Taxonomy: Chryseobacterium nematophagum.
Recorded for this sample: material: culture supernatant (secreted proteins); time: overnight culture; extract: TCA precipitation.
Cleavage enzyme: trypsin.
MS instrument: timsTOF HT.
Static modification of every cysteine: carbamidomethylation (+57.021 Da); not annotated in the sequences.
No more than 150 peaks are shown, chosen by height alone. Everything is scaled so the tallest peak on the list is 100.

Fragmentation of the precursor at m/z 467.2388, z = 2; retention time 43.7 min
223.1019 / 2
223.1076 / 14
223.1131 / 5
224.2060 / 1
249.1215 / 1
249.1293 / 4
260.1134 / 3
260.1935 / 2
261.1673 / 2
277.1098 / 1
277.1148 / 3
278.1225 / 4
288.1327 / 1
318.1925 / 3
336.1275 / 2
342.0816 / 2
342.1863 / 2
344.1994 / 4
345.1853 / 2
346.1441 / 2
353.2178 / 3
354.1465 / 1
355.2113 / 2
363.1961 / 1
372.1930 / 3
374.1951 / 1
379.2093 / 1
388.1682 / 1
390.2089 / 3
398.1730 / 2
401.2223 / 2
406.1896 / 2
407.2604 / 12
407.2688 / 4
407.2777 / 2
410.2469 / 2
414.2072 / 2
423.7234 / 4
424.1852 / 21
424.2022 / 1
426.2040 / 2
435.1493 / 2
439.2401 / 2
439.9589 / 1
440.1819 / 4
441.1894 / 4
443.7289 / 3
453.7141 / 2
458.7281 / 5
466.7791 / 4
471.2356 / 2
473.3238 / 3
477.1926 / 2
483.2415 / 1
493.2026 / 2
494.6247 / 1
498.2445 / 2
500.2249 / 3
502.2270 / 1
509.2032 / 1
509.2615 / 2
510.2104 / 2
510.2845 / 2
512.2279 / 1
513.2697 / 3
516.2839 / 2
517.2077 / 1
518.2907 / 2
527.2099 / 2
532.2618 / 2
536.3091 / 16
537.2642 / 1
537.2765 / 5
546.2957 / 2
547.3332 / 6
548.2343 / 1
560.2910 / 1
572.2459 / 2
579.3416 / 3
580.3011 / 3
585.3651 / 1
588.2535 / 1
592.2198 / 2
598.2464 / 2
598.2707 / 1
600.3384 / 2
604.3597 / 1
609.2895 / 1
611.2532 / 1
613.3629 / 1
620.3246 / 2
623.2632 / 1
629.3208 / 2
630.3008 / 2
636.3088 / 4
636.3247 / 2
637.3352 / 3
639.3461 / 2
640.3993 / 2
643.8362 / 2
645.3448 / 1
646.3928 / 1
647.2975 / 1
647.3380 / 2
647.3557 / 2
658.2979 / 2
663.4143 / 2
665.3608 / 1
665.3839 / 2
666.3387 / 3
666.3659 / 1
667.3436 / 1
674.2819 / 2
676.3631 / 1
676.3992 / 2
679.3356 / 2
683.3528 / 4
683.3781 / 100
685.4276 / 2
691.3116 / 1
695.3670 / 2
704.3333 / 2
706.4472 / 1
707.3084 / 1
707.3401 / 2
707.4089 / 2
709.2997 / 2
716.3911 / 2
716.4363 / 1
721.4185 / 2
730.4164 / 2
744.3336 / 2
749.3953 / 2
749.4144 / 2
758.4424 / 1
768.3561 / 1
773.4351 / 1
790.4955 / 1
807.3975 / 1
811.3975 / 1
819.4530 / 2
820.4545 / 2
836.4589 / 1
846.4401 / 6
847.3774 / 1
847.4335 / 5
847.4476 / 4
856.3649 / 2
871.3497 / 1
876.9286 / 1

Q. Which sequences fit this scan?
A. SYFEFIK
Confidence in the match: 95%

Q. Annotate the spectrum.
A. 223.1076 a2 | 260.1935 y2 | 342.1863 y5²⁺ | 398.1730 b3 | 407.2688 y3 | 423.7234 y6²⁺ | 424.1852 internal FEF | 440.1819 internal YFE | 458.7281 precursor-NH3²⁺ | 509.2032 b4-H2O | 518.2907 y4-H2O | 527.2099 b4 | 536.3091 y4 | 665.3608 y5-H2O | 666.3387 y5-NH3 | 667.3436 y5-NH3 iso1 | 674.2819 b5 | 683.3781 y5 | 846.4401 y6 | 847.4476 y6 iso1

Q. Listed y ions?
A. y2, y3, y4, y5 and y6.

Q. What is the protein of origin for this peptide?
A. 2-succinyl-5-enolpyruvyl-6-hydroxy-3-cyclohexene-1-carboxylate synthase (menD, A0A3M7TC52), residues 550 to 556.